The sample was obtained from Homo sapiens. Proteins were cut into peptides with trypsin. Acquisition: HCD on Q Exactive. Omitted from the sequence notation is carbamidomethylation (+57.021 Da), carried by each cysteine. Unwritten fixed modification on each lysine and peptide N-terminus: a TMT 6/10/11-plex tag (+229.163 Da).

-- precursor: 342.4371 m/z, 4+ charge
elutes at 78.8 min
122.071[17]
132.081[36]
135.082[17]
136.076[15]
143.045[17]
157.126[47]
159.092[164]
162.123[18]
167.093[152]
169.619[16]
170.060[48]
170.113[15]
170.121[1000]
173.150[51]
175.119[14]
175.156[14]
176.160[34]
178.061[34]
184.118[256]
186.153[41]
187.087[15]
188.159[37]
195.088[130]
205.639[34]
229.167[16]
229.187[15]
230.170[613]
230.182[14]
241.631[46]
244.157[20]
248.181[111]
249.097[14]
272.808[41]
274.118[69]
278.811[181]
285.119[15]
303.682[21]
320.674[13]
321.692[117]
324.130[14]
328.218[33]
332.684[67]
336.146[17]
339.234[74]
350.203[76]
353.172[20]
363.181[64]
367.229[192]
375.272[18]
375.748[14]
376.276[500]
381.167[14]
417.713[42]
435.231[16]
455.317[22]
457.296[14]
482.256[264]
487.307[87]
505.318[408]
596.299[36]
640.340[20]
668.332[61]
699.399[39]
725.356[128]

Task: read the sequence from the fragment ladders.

The 4+ precursor at m/z 342.4371 corresponds to a neutral mass of 1365.719 Da.

Stepping through the y ions from the C-terminus, beginning from water plus a proton (19.018):
y1 376.276: +357.258 = K(+229.16)
y2 505.318: +129.042 = E
y4 699.399: +194.081 = possibly G + H
Subtracting the last y ion from MH+: 667.33 = an unresolved gap

b series read N-terminus first; origin at a proton (1.007):
b1 367.229: +366.222 = H with the terminal +229.16
b2 482.256: +115.027 = D
b3 668.332: +186.076 = W
b4 725.356: +57.024 = G
From the end of the b ladder to the whole peptide (MH+, less water): 623.36 = an unresolved gap

Given the precursor mass, the b ion at 725.356 and the y ion at 505.318 break bonds that are 137.06 apart: H

The match is HDWGHEK (calculated mass 1365.720 Da).

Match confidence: confident, 99%
Ions assigned: {"Imm-W": 159.092, "internal-GH-CO": 167.093, "b(1)++": 184.118, "internal-GH": 195.088, "cleaved tag": 230.170, "b(2)++": 241.631, "y(2)-H2O++": 244.157, "y(3)++": 321.692, "internal-GHE": 324.130, "a(1)": 339.234, "y(4)++": 350.203, "b(4)++": 363.181, "b(1)": 367.229, "y(1)": 376.276, "internal-WGH": 381.167, "b(2)": 482.256, "y(2)-H2O": 487.307, "y(2)": 505.318, "a(3)": 640.340, "b(3)": 668.332, "y(4)": 699.399, "b(4)": 725.356}